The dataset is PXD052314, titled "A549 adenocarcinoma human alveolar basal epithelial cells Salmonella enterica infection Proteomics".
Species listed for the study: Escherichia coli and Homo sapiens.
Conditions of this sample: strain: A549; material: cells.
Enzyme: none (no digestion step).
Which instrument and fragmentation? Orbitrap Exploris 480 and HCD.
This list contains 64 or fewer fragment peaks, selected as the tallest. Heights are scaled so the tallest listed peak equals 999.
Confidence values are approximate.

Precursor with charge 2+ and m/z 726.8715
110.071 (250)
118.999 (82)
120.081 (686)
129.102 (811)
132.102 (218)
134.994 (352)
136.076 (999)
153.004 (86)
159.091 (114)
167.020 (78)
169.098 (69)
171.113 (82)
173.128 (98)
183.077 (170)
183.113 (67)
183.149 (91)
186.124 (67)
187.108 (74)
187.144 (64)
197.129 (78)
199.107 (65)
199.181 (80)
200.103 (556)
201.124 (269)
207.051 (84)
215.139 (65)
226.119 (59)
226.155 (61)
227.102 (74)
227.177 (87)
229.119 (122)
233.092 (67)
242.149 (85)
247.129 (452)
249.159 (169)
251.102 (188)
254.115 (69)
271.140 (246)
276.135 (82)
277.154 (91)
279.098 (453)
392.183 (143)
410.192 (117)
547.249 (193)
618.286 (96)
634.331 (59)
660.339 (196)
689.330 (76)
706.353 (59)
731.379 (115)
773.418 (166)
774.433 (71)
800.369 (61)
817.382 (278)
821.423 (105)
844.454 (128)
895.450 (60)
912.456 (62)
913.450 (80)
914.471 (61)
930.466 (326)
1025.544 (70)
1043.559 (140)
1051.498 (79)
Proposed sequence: AQAPSSFQLLYDL
Match probability: 0.99
Chemical formula: C67H101N15O21
Precursor mass error: -0.8 ppm
Explained intensity: 61%
Protein match: C-1-tetrahydrofolate synthase, cytoplasmic (MTHFD1, P11586)
Position in protein: 806-818
Order not shown by the fragments: A1-Q2, P4-F7
Ion assignments:
imm. F	120.081
y1	132.102
imm. Y	136.076
internal-AP	169.098
b2-NH3	183.077
internal-LL-CO	199.181
b2	200.103
internal-LL	227.177
y2-H2O	229.119
internal-QL	242.149
y2	247.129
internal-LY-CO	249.159
internal-YD-CO	251.102
b3-NH3	254.115
b3	271.140
internal-FQ	276.135
internal-LY	277.154
internal-YD	279.098
y3-H2O	392.183
y3	410.192
internal-PSSFQ	547.249
internal-PSSFQL	660.339
b7	689.330
b8	817.382
b9-H2O	912.456
b9-NH3	913.450
b9	930.466
b10-H2O	1025.544
b10	1043.559